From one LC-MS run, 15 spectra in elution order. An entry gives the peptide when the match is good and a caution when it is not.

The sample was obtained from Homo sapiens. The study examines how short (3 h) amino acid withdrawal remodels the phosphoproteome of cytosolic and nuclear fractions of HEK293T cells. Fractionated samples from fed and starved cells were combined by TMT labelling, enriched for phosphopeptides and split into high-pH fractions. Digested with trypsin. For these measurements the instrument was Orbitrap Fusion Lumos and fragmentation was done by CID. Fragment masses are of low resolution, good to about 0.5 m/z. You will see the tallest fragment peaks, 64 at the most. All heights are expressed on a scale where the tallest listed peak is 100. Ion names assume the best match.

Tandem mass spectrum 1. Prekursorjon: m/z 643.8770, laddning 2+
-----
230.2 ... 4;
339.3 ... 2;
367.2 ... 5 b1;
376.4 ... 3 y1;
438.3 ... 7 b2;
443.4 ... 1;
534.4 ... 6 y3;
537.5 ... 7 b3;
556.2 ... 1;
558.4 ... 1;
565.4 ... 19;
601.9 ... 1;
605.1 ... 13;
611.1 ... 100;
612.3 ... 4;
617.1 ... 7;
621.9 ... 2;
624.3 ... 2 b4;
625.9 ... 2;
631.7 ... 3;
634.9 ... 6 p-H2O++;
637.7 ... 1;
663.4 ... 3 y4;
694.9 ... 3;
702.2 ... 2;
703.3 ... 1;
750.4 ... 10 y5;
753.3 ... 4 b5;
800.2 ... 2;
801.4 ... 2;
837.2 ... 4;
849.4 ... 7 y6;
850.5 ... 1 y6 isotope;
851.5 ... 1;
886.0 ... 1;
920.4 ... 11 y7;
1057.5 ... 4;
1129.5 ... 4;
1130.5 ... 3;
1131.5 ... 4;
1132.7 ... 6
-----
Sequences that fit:
1. [TMT6plex]-HAVSEGTK[TMT6plex]	95%
Monoisotopic mass: 1285.7396 Da; Precursor mass error: -0.1 ppm; Residues whose order the peaks leave open: G6-T7

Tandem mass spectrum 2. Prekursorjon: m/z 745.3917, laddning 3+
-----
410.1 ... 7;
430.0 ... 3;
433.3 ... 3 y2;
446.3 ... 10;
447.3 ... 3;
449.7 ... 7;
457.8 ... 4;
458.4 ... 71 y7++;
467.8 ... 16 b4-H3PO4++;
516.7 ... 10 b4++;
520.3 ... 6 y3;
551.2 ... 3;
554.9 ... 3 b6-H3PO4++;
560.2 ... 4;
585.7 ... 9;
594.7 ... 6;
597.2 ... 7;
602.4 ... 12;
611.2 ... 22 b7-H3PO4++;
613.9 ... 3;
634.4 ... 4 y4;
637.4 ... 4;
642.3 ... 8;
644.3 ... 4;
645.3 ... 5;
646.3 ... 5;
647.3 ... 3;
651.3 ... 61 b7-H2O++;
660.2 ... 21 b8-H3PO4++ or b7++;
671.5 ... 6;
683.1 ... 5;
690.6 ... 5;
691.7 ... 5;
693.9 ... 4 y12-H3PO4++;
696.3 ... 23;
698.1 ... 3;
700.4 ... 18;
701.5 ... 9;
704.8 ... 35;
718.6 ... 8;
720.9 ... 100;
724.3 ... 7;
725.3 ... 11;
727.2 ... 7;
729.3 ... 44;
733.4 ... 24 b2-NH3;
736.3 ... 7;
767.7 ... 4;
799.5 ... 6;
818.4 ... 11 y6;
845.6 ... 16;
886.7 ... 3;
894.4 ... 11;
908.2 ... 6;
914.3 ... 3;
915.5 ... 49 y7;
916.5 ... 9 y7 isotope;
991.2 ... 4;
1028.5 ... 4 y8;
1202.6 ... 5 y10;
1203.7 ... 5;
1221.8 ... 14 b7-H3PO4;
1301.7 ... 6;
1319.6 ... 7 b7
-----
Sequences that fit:
1. [TMT6plex]-K[TMT6plex]YS[Phospho]DSSLPPSNSGK[TMT6plex]	98%
Monoisotopic mass: 2233.1600 Da; Precursor mass error: -3.0 ppm; Residues whose order the peaks leave open: K1-D4, P9-S10, G13-K14

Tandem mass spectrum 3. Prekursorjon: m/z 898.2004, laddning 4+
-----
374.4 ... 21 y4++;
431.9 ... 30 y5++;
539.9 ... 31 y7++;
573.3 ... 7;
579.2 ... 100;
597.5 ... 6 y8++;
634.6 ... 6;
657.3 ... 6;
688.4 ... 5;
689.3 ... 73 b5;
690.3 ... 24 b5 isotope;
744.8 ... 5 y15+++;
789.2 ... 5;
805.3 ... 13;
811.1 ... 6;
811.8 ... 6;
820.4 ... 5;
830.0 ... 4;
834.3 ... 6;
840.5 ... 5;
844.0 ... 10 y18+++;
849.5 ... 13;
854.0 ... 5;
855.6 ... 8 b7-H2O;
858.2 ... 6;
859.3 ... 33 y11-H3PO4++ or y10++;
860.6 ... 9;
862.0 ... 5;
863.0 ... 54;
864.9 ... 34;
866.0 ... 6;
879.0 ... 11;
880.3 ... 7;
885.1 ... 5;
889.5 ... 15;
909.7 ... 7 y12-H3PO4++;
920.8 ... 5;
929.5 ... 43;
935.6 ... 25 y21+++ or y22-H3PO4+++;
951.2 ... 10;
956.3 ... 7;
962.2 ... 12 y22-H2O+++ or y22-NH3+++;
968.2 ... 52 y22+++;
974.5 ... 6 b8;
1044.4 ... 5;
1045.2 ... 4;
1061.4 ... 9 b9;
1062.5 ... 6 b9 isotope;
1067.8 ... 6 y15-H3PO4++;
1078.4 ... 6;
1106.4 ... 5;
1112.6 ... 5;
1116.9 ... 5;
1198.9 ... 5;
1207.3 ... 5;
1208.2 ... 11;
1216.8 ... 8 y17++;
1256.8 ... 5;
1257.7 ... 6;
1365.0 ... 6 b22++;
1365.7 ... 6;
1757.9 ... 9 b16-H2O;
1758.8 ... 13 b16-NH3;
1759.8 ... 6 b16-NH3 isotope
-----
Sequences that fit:
1. [TMT6plex]-LSSGDPSTSPSLSQTTPS[Phospho]K[TMT6plex]DTDDQSRK[TMT6plex]	55%
2. [TMT6plex]-LSSGDPSTSPSLSQTT[Phospho]PSK[TMT6plex]DTDDQSRK[TMT6plex]	25%
3. [TMT6plex]-LSSGDPSTSPSLS[Phospho]QTTPSK[TMT6plex]DTDDQSRK[TMT6plex]	5%

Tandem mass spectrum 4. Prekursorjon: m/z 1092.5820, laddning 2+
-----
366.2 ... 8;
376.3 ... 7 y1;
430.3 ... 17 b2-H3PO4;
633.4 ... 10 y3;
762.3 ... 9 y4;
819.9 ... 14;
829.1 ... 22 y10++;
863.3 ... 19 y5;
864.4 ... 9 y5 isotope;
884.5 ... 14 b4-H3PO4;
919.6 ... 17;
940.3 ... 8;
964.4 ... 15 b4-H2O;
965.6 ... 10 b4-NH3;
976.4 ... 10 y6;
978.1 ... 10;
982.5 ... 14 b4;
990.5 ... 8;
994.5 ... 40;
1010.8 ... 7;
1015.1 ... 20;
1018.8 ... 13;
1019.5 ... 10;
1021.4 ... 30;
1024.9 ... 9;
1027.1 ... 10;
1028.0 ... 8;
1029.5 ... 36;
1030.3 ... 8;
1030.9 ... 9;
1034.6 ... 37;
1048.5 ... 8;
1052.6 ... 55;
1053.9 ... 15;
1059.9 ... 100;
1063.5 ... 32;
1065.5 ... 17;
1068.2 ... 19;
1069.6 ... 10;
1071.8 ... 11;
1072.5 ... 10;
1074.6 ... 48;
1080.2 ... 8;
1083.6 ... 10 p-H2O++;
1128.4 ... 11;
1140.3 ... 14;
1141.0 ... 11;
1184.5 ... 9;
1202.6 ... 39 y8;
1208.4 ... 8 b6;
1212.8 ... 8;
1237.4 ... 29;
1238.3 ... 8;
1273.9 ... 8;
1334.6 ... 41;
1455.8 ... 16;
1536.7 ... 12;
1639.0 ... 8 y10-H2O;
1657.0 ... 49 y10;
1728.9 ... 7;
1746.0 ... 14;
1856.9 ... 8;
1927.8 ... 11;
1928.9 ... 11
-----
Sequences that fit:
1. [TMT6plex]-MS[Phospho]PK[TMT6plex]PELTEEQK[TMT6plex]	99%
Monoisotopic mass: 2183.1518 Da; Precursor mass error: -1.1 ppm; Residues whose order the peaks leave open: M1-S2, P3-K4, P5-E6, E10-Q11

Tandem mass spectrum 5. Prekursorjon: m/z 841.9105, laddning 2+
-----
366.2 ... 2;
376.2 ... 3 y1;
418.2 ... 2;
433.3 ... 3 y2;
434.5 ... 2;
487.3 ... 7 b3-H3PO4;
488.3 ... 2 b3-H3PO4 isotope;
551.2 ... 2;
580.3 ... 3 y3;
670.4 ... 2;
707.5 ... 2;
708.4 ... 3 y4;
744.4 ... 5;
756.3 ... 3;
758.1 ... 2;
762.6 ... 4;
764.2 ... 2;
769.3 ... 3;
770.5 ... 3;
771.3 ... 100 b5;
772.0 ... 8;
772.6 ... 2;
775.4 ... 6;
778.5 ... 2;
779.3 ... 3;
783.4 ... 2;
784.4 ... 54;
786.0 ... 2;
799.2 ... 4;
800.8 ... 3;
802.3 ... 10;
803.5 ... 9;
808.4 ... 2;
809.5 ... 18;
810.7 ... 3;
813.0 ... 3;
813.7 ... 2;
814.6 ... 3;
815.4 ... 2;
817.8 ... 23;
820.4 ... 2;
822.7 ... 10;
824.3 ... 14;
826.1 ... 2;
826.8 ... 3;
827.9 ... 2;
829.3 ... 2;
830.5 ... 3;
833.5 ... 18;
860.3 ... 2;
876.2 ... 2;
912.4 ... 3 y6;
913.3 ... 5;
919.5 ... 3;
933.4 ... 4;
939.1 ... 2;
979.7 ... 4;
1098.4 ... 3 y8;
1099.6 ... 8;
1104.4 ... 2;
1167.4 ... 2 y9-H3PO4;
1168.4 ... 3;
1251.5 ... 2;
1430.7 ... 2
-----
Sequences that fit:
1. [TMT6plex]-STS[Phospho]GEGFQFGK[TMT6plex]	85%
2. [TMT6plex]-S[Phospho]TSGEGFQFGK[TMT6plex]	10%
Monoisotopic mass: 1681.8118 Da; Precursor mass error: -3.2 ppm; Residues whose order the peaks leave open: S1-S3, G4-E5, G6-F7

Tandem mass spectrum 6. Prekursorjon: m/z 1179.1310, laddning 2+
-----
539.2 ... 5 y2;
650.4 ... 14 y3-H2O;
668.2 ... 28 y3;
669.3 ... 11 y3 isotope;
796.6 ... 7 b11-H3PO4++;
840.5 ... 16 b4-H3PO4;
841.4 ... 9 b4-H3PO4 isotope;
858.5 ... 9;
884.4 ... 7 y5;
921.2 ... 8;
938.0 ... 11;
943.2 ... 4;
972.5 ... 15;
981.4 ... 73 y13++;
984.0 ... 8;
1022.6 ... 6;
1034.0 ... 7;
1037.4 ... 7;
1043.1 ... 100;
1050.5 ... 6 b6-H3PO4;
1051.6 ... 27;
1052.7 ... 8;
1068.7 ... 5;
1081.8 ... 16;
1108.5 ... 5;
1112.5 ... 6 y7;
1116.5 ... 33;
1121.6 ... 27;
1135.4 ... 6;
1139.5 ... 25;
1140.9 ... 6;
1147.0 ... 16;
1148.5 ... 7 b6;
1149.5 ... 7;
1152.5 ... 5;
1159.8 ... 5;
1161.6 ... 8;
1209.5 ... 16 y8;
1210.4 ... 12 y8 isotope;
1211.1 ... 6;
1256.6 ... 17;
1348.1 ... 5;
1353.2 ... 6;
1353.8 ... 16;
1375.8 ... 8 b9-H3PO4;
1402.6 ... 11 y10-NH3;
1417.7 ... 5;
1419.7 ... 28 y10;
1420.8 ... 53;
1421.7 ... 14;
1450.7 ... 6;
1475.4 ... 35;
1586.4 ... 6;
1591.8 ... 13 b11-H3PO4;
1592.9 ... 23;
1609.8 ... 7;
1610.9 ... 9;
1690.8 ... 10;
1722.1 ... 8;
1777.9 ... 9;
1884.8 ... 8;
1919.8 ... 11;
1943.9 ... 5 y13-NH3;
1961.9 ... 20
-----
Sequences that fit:
1. [TMT6plex]-S[Phospho]PSK[TMT6plex]PLPEVTDEYK[TMT6plex]	90%
2. [TMT6plex]-SPS[Phospho]K[TMT6plex]PLPEVTDEYK[TMT6plex]	10%
Monoisotopic mass: 2356.2536 Da; Precursor mass error: -2.6 ppm; Residues whose order the peaks leave open: P2-K4, P5-L6, E8-V9, T10-D11, Y13-K14

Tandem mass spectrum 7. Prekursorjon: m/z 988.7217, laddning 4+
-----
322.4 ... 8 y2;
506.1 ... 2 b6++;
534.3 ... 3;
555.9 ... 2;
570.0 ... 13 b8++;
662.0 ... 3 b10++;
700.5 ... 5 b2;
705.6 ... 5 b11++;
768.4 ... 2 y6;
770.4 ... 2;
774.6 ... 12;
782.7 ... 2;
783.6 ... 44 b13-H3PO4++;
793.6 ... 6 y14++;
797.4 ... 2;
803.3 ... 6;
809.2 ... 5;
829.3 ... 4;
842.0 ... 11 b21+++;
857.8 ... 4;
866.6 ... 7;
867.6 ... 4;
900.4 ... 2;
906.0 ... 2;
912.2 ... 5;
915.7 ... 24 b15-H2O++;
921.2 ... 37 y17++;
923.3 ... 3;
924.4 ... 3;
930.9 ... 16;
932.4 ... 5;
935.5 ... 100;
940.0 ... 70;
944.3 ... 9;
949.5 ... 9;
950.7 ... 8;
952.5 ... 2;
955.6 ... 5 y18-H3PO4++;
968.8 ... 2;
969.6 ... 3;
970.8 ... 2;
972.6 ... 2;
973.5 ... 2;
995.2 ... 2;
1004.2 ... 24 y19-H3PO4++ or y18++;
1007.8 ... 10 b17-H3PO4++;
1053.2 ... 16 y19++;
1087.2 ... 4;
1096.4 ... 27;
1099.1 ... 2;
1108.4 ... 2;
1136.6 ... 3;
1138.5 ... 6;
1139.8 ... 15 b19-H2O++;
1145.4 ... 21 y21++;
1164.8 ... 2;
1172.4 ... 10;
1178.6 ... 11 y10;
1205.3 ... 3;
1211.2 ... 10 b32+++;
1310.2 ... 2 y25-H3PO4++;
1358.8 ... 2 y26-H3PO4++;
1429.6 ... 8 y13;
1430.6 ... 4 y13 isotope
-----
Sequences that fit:
1. [TMT6plex]-LK[TMT6plex]PGGVGAPSSSS[Phospho]PSPS[Phospho]PSARPGPPPSEEAMDFR	45%
2. [TMT6plex]-LK[TMT6plex]PGGVGAPSSSSPS[Phospho]PS[Phospho]PSARPGPPPSEEAMDFR	25%
3. [TMT6plex]-LK[TMT6plex]PGGVGAPSSS[Phospho]SPSPS[Phospho]PSARPGPPPSEEAMDFR	10%
4. [TMT6plex]-LK[TMT6plex]PGGVGAPSS[Phospho]SSPSPS[Phospho]PSARPGPPPSEEAMDFR	5%

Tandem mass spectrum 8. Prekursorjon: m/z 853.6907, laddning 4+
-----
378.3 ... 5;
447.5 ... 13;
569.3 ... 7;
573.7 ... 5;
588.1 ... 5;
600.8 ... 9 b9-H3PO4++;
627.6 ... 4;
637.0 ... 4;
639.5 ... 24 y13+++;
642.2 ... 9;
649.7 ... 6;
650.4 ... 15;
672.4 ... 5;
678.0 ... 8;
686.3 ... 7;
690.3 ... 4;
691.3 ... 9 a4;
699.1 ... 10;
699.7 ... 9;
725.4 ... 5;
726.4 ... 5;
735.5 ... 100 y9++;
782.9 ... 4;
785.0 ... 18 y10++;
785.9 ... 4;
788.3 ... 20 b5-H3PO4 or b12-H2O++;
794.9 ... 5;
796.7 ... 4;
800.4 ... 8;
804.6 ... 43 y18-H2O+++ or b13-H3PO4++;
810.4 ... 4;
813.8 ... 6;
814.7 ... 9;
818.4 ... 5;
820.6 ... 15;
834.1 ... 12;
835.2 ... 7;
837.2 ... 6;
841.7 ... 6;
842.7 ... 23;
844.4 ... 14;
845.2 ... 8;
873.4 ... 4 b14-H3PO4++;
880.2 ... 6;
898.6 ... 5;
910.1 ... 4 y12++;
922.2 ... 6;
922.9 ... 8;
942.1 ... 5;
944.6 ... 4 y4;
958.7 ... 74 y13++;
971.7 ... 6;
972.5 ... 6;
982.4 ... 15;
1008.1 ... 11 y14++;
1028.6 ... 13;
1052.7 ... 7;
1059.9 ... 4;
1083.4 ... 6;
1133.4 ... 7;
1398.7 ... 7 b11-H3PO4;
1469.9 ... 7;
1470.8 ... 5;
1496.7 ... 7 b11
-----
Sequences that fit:
1. [TMT6plex]-ENDMS[Phospho]PSNNVVPIHVPPTTENK[TMT6plex]PK[TMT6plex]	90%
2. [TMT6plex]-ENDMSPS[Phospho]NNVVPIHVPPTTENK[TMT6plex]PK[TMT6plex]	10%
Monoisotopic mass: 3410.7514 Da; Precursor mass error: -5.2 ppm; Residues whose order the peaks leave open: E1-V10, I13-H14, P16-E20, N21-K24

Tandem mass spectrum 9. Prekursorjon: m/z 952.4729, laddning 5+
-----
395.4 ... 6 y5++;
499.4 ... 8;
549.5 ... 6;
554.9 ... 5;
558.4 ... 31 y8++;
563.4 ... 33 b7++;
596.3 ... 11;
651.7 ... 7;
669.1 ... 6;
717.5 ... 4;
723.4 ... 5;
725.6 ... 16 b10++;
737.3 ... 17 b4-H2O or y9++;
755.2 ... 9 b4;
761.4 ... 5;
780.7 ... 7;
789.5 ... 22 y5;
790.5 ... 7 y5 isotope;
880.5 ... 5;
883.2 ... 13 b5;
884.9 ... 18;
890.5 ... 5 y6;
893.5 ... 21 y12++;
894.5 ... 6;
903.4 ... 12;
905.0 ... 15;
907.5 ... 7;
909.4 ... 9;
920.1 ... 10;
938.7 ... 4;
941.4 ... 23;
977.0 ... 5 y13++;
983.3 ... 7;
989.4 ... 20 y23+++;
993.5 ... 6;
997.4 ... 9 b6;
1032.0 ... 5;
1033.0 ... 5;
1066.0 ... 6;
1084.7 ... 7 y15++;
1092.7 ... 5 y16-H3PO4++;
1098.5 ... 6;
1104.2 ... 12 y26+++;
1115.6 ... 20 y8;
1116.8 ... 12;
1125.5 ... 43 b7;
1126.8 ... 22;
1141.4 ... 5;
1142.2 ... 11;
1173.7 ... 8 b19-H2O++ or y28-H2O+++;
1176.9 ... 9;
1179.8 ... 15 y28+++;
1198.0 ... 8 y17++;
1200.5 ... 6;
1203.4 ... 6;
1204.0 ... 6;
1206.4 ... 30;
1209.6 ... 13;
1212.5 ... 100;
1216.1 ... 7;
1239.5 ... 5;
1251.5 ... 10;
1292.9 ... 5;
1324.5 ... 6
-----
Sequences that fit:
1. [TMT6plex]-FYSQQNQPNLDTQSGPESLLNSQS[Phospho]PESK[TMT6plex]PQTPSQTK[TMT6plex]	85%
2. [TMT6plex]-FYSQQNQPNLDTQSGPESLLNS[Phospho]QSPESK[TMT6plex]PQTPSQTK[TMT6plex]	5%
Monoisotopic mass: 4757.3430 Da; Precursor mass error: -3.1 ppm; Residues whose order the peaks leave open: F1-Q4, N9-L10, D11-Q13, S14-L19, L20-N21, S22-Q23, P25-K28, P29-Q30, P32-K36

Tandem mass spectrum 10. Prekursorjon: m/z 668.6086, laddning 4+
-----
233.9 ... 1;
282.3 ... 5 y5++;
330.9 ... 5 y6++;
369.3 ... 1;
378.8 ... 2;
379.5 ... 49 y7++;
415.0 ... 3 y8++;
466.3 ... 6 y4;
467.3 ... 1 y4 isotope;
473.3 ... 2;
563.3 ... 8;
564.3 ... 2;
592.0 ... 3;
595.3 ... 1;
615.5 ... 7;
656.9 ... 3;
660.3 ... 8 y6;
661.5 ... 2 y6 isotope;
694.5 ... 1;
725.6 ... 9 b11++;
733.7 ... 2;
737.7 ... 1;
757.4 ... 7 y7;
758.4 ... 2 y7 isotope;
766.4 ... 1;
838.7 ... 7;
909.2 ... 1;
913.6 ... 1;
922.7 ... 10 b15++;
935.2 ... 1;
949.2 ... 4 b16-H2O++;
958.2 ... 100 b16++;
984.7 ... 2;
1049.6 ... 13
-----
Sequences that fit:
1. [TMT6plex]-SPT[Phospho]PPPTLHLVPEPAAPPPPPPR	45%
2. [TMT6plex]-S[Phospho]PTPPPTLHLVPEPAAPPPPPPR	40%

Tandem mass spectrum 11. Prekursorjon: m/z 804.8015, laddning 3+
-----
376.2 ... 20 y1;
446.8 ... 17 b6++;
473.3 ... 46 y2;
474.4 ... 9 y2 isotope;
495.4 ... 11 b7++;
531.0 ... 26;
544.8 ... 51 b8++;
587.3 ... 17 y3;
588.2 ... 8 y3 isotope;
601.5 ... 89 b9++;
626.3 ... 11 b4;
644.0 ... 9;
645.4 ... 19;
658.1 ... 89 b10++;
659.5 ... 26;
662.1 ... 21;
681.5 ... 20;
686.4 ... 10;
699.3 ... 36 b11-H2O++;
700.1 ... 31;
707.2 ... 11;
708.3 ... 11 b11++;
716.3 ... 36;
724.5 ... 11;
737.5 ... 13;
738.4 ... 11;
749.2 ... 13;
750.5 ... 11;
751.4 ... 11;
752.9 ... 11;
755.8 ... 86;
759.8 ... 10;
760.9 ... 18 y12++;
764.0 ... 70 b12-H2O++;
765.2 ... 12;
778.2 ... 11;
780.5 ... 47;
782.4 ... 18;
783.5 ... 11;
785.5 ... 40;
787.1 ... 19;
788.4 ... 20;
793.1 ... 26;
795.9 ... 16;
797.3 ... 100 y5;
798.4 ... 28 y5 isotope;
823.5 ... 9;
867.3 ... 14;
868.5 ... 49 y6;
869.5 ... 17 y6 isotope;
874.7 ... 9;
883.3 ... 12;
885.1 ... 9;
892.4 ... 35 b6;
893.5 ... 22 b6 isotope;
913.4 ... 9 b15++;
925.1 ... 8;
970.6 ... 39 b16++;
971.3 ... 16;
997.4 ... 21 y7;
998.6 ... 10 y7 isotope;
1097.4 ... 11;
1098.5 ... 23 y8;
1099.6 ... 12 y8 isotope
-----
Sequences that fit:
1. [TMT6plex]-VAPEEHPVLLTEAPLNPK[TMT6plex]	99%
Monoisotopic mass: 2411.3830 Da; Precursor mass error: -0.1 ppm; Residues whose order the peaks leave open: V1-E4, E5-H6, P14-L15

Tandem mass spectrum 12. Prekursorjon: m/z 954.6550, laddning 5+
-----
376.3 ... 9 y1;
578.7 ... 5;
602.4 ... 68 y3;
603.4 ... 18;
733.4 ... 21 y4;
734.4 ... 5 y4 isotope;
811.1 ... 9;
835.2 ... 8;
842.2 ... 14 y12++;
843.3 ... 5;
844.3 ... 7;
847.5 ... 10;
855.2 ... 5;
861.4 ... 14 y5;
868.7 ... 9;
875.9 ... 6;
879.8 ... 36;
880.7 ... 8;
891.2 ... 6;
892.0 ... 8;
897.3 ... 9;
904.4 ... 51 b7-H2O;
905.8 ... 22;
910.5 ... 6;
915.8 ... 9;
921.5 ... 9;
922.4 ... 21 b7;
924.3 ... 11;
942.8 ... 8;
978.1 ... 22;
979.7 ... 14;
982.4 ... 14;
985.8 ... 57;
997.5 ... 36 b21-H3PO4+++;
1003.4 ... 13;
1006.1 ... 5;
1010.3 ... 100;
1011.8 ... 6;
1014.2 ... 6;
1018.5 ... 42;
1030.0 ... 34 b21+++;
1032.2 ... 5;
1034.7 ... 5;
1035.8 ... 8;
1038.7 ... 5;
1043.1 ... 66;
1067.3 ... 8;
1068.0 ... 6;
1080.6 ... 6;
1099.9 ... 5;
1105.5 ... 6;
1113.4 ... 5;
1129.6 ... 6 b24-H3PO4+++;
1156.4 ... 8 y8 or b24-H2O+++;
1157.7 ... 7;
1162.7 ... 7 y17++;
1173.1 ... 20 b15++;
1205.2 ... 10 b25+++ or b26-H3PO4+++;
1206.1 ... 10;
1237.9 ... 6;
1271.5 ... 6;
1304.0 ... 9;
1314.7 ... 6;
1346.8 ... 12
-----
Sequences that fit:
1. [TMT6plex]-ANTSGDFEK[TMT6plex]DDDAYK[TMT6plex]TEDS[Phospho]DDIHFEPVVQMPEK[TMT6plex]	45%
2. [TMT6plex]-ANTS[Phospho]GDFEK[TMT6plex]DDDAYK[TMT6plex]TEDSDDIHFEPVVQMPEK[TMT6plex]	25%
3. [TMT6plex]-ANT[Phospho]SGDFEK[TMT6plex]DDDAYK[TMT6plex]TEDSDDIHFEPVVQMPEK[TMT6plex]	15%
4. [TMT6plex]-ANTSGDFEK[TMT6plex]DDDAYK[TMT6plex]T[Phospho]EDSDDIHFEPVVQMPEK[TMT6plex]	10%

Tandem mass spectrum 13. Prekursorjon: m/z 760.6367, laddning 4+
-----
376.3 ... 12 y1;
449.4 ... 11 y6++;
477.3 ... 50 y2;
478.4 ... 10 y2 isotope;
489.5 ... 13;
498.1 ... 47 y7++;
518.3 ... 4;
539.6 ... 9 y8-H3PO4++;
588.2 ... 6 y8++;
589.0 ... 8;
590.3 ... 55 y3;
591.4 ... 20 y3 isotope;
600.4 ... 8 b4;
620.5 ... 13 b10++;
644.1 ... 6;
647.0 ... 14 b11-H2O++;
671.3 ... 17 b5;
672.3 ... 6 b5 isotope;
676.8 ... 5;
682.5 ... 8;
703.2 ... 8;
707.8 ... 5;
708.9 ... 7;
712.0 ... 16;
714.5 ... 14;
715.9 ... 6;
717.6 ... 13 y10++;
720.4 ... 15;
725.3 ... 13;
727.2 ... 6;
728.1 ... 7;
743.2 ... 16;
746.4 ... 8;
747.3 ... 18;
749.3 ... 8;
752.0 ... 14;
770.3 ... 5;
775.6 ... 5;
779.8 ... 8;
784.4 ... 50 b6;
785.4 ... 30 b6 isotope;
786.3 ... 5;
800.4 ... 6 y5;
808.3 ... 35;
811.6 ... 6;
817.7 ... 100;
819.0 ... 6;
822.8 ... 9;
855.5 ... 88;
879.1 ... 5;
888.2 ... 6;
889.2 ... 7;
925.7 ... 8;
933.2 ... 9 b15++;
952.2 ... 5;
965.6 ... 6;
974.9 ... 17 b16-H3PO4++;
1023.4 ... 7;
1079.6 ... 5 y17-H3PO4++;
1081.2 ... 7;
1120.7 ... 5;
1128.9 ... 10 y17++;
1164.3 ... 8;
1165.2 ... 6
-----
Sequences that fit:
1. [TMT6plex]-ASLVALPEQTAS[Phospho]EEET[Phospho]PPPLLTK[TMT6plex]	60%
2. [TMT6plex]-ASLVALPEQT[Phospho]ASEEET[Phospho]PPPLLTK[TMT6plex]	30%
3. [TMT6plex]-ASLVALPEQT[Phospho]AS[Phospho]EEETPPPLLTK[TMT6plex]	5%

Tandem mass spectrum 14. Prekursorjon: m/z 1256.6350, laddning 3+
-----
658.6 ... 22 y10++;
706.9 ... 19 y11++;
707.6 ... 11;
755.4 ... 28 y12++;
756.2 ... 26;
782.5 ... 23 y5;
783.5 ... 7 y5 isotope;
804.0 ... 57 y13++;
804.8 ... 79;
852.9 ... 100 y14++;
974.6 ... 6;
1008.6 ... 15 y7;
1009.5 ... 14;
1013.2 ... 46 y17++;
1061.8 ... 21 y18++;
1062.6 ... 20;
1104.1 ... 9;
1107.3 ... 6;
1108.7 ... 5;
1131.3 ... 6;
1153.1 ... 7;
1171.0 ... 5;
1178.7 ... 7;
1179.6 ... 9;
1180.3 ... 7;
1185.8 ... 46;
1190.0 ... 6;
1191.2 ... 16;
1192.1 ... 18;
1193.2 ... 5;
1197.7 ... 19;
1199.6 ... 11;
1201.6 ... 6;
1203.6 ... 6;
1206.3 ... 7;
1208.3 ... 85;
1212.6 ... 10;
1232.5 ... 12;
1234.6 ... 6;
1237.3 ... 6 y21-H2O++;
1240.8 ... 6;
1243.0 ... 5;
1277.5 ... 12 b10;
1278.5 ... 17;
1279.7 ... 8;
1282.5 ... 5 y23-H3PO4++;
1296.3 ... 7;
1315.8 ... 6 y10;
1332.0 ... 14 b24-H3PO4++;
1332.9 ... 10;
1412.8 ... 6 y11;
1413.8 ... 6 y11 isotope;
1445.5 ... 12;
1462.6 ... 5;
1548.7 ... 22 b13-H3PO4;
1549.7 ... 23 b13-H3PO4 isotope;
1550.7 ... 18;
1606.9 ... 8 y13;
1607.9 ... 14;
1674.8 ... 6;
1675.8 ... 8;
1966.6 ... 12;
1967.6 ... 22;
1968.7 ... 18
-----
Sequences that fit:
1. [TMT6plex]-YPLC[Carbamidomethyl]SADAAVS[Phospho]TTPPGS[Phospho]PPPPPPLPEPPVLK[TMT6plex]	35%
2. [TMT6plex]-YPLC[Carbamidomethyl]SADAAVSTT[Phospho]PPGS[Phospho]PPPPPPLPEPPVLK[TMT6plex]	30%
3. [TMT6plex]-YPLC[Carbamidomethyl]SADAAVST[Phospho]TPPGS[Phospho]PPPPPPLPEPPVLK[TMT6plex]	15%
4. [TMT6plex]-YPLC[Carbamidomethyl]S[Phospho]ADAAVSTTPPGS[Phospho]PPPPPPLPEPPVLK[TMT6plex]	5%

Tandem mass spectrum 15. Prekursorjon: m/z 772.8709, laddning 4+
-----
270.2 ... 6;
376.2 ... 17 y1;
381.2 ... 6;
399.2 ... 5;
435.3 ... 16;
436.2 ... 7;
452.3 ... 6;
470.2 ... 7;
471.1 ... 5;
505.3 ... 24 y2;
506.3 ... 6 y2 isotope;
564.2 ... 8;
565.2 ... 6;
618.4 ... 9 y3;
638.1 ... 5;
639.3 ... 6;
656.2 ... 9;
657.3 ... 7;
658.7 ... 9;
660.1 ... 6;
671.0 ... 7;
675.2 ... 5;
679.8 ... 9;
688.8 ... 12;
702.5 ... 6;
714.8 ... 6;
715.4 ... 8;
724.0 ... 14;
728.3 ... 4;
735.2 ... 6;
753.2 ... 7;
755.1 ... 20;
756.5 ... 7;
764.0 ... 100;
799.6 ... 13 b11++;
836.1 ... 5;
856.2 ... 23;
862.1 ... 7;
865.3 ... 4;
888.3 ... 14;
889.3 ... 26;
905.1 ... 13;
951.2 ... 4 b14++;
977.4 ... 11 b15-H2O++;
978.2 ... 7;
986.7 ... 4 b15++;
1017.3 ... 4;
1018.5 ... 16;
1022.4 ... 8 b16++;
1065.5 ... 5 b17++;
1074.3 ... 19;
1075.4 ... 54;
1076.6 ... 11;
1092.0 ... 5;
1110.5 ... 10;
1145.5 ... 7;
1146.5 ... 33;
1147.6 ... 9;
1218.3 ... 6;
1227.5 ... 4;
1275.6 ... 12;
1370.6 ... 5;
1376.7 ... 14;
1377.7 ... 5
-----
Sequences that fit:
1. [TMT6plex]-LC[Carbamidomethyl]YVALDFEQEMATAASSSS[Phospho]LEK[TMT6plex]	25%
2. [TMT6plex]-LC[Carbamidomethyl]YVALDFEQEMATAASSS[Phospho]SLEK[TMT6plex]	20%
3. [TMT6plex]-LC[Carbamidomethyl]YVALDFEQEMATAASS[Phospho]SSLEK[TMT6plex]	10%